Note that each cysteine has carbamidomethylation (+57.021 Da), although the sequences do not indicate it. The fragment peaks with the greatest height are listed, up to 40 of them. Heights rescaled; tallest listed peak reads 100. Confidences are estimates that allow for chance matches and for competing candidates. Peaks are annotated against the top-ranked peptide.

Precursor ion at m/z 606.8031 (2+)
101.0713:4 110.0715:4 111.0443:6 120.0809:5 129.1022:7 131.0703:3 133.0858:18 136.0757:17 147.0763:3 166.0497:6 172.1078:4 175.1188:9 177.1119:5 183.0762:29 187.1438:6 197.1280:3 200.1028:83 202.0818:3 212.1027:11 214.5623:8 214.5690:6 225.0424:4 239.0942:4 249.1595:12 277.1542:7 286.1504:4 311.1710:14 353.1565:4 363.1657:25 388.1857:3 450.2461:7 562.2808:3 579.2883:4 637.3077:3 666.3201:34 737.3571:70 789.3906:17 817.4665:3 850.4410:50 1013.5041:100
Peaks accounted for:
175.1188 → y1 +R
450.2461 → y3 +FQ
579.2883 → y4 +E
666.3201 → y5 +S
737.3571 → y6 +A
850.4410 → y7 +L
1013.5041 → y8 +Y
200.1028 → b2 +AQ
363.1657 → b3 +Y
286.1504 → y2-NH3
562.2808 → y9-H2O++
183.0762 → b2-NH3
172.1078 → a2
249.1595 → internal YL-CO
277.1542 → internal YL
101.0713 → Q immonium
120.0809 → F immonium
136.0757 → Y immonium
Best hit: AQYLASEFQR
Reliability: 99%
Mods: none
Monoisotopic mass: 1211.5935 Da
Mass error: -1.5 ppm
Matched intensity: 77%
Backbone bonds with an ion: 7 of 9
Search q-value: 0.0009
Source protein: Heat shock 70 kDa protein 14 (HSPA14, Q0VDF9)
Protein positions: 236-245
Organism: Homo sapiens
Precursor neutral mass: 1211.592 Da
Specificity: one end was not made by the enzyme
Order not shown by the fragments: A1-Q2, F8-Q9

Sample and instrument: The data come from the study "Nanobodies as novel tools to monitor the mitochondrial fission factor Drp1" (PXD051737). The specimen is from Homo sapiens. Conditions of this sample: strain: U2OS; material: cell lysate pull-down (bound fraction); extract: nanotrap immunoprecipitation. The digest was prepared with trypsin. The measurements were made on Q Exactive HF. Fragment peaks have been charge-reduced to 1+ wherever their charge could be determined.